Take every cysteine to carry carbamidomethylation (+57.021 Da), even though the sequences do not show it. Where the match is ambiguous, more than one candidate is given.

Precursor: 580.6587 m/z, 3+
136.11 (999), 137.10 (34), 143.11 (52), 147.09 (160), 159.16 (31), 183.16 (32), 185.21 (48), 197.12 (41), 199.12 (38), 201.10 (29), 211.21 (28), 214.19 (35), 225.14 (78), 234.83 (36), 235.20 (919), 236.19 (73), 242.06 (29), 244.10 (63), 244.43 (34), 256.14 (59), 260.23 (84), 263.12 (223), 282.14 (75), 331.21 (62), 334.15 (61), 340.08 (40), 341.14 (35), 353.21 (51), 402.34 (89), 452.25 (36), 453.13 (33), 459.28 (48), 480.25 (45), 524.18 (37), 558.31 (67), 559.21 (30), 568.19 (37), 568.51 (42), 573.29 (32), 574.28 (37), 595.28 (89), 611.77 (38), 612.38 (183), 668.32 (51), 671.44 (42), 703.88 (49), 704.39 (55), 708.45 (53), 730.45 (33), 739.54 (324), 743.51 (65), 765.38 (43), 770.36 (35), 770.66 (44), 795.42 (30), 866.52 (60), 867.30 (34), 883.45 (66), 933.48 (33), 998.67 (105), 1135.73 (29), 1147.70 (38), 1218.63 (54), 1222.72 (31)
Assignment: YVAALSHDLGTPIAALK
Conf.: very high
Modified residues: none | Molecular formula: C80H130N20O23 | Calculated monoisotopic mass: 1738.9618 Da | Error: -4.3 ppm | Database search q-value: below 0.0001 | Neutral mass: 1738.954 Da | Order not fixed by the main ion series: Y1-V2, G10-T11, P12-I13
Fragment matches: 136.11 -> imm Y, 235.20 -> a2, 739.54 -> y15++, 263.12 -> b2, 612.38 -> y6, 147.09 -> y1, 998.67 -> y10, 402.34 -> y4, 595.28 -> y6-NH3, 260.23 -> y2, 883.45 -> y9, 331.21 -> y3, 334.15 -> b3, 866.52 -> y9-NH3, 668.32 -> y13++, 703.88 -> y14++, 568.51 -> y11++, 611.77 -> y12++, 770.36 -> y8, 1222.72 -> y12, 1135.73 -> y11

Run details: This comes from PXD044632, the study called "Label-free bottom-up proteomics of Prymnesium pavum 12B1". Sample organism: Prymnesium parvum. Sample details: strain: 12B1; material: lyophilized cell pellet; extract: tryptic peptides (urea/SDS lysate). Enzyme: trypsin. The measurements used Orbitrap Fusion as the mass spectrometer and HCD for fragmentation. Fragment tolerance: 0.5 m/z.